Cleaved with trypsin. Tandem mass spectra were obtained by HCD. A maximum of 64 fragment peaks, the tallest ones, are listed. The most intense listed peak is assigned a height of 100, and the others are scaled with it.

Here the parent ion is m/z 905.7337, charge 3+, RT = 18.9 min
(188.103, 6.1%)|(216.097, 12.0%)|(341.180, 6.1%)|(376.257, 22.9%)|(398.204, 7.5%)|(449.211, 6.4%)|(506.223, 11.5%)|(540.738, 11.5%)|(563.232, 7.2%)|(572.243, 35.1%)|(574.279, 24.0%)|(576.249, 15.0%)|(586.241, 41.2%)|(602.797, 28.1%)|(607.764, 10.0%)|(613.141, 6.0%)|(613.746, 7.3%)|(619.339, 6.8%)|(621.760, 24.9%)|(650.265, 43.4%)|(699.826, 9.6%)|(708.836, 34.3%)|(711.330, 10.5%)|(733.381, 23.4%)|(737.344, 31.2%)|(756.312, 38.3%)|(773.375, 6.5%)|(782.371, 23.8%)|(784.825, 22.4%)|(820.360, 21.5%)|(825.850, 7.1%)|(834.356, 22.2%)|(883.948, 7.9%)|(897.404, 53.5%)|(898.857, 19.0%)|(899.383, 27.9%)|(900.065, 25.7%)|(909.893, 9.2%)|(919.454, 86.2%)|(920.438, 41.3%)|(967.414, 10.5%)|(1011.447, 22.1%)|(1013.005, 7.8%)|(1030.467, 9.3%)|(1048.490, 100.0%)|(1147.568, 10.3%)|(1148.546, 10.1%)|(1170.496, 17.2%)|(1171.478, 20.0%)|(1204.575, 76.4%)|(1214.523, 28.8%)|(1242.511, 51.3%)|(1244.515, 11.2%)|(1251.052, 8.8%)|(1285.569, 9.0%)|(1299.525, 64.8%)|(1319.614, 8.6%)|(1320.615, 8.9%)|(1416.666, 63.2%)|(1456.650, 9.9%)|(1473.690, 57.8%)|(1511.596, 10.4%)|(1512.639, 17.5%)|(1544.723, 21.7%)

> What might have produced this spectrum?
#1 NTMARHADNC[+57.0215]AGPDGVEGENGGETKK, 99%

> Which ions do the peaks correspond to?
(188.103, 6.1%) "a2+"|(216.097, 12.0%) "b2+"|(341.180, 6.1%) "n/a"|(376.257, 22.9%) "y3+"|(398.204, 7.5%) "n/a"|(449.211, 6.4%) "b8++"|(506.223, 11.5%) "b9++"|(540.738, 11.5%) "n/a"|(563.232, 7.2%) "n/a"|(572.243, 35.1%) "n/a"|(574.279, 24.0%) "b5+"|(576.249, 15.0%) "n/a"|(586.241, 41.2%) "b10++"|(602.797, 28.1%) "y12++"|(607.764, 10.0%) "n/a"|(613.141, 6.0%) "n/a"|(613.746, 7.3%) "n/a"|(619.339, 6.8%) "y6+"|(621.760, 24.9%) "b11++"|(650.265, 43.4%) "b12++"|(699.826, 9.6%) "y14-H2O++"|(708.836, 34.3%) "y14++"|(711.330, 10.5%) "b6+"|(733.381, 23.4%) "y7+"|(737.344, 31.2%) "y15++"|(756.312, 38.3%) "b14++"|(773.375, 6.5%) "n/a"|(782.371, 23.8%) "b7+"|(784.825, 22.4%) "b15++"|(820.360, 21.5%) "n/a"|(825.850, 7.1%) "b16-NH3++"|(834.356, 22.2%) "b16++"|(883.948, 7.9%) "n/a"|(897.404, 53.5%) "b8+"|(898.857, 19.0%) "n/a"|(899.383, 27.9%) "n/a"|(900.065, 25.7%) "precursor-NH3+++"|(909.893, 9.2%) "y18++"|(919.454, 86.2%) "y9+"|(920.438, 41.3%) "n/a"|(967.414, 10.5%) "y19++"|(1011.447, 22.1%) "b9+"|(1013.005, 7.8%) "n/a"|(1030.467, 9.3%) "y10-H2O+"|(1048.490, 100.0%) "y10+"|(1147.568, 10.3%) "y11+"|(1148.546, 10.1%) "n/a"|(1170.496, 17.2%) "n/a"|(1171.478, 20.0%) "b10+"|(1204.575, 76.4%) "y12+"|(1214.523, 28.8%) "a11+"|(1242.511, 51.3%) "b11+"|(1244.515, 11.2%) "n/a"|(1251.052, 8.8%) "n/a"|(1285.569, 9.0%) "n/a"|(1299.525, 64.8%) "b12+"|(1319.614, 8.6%) "y13+"|(1320.615, 8.9%) "y13+ M+1"|(1416.666, 63.2%) "y14+"|(1456.650, 9.9%) "y15-NH3+"|(1473.690, 57.8%) "y15+"|(1511.596, 10.4%) "b14+"|(1512.639, 17.5%) "n/a"|(1544.723, 21.7%) "y16+"

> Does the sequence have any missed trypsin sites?
2; cleavage was missed after R5 and K25.

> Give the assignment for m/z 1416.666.
The peak at m/z 1416.666 belongs to y14+, i.e. the last 14 residues (PDGVEGENGGETKK), charge 1+.

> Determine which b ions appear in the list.
b2, b5, b6, b7, b8, b9, b10, b11, b12, b14, b15 and b16.

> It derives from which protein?
Transcriptional repressor CTCF (CTCF, P49711), residues 568 to 593.